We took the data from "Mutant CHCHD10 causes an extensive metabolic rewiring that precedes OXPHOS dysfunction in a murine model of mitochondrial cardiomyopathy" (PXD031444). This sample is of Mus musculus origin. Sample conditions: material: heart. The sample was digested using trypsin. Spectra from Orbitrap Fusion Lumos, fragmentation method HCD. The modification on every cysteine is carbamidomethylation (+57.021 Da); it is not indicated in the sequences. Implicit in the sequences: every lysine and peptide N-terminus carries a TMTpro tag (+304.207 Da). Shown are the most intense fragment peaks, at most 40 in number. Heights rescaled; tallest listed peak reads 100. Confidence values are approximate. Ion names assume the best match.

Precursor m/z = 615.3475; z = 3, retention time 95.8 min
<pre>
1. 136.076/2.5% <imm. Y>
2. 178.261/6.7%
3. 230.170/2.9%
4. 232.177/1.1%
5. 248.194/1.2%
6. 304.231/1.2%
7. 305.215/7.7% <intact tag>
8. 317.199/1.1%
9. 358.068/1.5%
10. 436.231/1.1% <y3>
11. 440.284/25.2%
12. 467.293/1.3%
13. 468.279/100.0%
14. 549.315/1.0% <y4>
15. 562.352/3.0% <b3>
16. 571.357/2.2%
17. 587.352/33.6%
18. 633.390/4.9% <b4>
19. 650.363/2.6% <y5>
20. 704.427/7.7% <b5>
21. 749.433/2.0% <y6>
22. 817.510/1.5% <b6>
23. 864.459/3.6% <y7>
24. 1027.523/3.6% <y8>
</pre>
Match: GTVAAIYDVTLNFR
Assignment confidence: 99%
Not ruled out: none close
Calculated mass: 1843.0164 Da | Share of listed intensity explained: 19% | Source protein: 1-acyl-sn-glycerol-3-phosphate acyltransferase gamma (Agpat3, Q9D517) | Organism: Mus musculus